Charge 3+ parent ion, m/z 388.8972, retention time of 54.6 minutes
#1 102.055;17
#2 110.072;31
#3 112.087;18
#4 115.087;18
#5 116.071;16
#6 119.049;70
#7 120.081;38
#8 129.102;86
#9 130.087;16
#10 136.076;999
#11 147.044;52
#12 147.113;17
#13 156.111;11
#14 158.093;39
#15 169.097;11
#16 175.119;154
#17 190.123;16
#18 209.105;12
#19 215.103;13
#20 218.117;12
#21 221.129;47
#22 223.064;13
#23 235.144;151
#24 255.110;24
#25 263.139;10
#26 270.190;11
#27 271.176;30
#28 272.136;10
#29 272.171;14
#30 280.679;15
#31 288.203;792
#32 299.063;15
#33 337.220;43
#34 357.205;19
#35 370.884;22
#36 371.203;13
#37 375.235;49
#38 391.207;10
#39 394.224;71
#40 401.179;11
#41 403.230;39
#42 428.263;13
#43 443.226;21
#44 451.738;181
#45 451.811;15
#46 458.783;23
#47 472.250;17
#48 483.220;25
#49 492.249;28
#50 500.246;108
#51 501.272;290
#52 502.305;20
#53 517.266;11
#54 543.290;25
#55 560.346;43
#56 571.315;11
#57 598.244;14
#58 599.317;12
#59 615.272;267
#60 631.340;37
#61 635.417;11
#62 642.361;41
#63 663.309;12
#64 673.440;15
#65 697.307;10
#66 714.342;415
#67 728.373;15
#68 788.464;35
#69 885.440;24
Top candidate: TFKDIK(+57.02)SIR (confidence 90%)
Mods: carbamidomethylation on K6 | Chemical formula: C52H89N15O15 | Monoisotopic mass: 1163.6663 Da | Mass error: +3.0 ppm | Share of listed intensity explained: 29% | Backbone bonds with an ion: 7 of 8 | From protein: Probable 2-methylcitrate dehydratase (PDH1, Q12428) | Protein's organism: Saccharomyces cerevisiae | Neutral mass: 1163.670 Da | Residues whose order the peaks leave open: T1-F2
Peak identities: {"imm. R-NH3": 112.087, "imm. F": 120.081, "y1-NH3": 158.093, "y1": 175.119, "a2": 221.129, "y2-H2O": 270.190, "y2-NH3": 271.176, "y4 2+": 280.679, "y2": 288.203, "y5 2+": 337.220, "y3": 375.235, "y7 2+": 458.783, "b4": 492.249, "y4": 560.346, "y5": 673.440, "y6": 788.464}

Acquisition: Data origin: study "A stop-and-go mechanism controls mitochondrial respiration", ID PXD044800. The sample analysed here came from Saccharomyces cerevisiae. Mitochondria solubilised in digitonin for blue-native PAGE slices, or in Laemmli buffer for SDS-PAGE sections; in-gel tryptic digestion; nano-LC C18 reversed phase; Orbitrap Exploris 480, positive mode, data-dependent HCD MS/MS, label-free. Recorded for this sample: material: mitochondria. Proteolysis was carried out with trypsin. Instrument | Orbitrap Exploris 480.